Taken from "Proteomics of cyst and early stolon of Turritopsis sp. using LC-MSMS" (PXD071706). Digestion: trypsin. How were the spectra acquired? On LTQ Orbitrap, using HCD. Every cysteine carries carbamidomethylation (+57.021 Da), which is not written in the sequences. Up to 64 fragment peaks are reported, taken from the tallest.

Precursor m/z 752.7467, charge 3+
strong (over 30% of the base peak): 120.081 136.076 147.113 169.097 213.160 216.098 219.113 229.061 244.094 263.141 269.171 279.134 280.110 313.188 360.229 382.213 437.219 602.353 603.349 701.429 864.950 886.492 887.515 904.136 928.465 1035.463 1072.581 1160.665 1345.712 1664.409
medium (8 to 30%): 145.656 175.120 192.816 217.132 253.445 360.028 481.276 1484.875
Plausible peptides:
- FALPAVNVVGTDSVNAVLEAAAK, strong, 90%
Modified residues: none; Chemical formula: C101H166N26O32; Calculated monoisotopic mass: 2255.2161 Da; Explained intensity: 39%; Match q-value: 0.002; Observed mass: 2255.218 Da
Ion assignments:
120.08	immonium F
147.11	y1
219.11	b2
313.19	int VNV
360.23	y4
481.28	int PAVNV
602.35	y6
701.43	y7
886.49	y9
1072.58	y11
1345.71	y14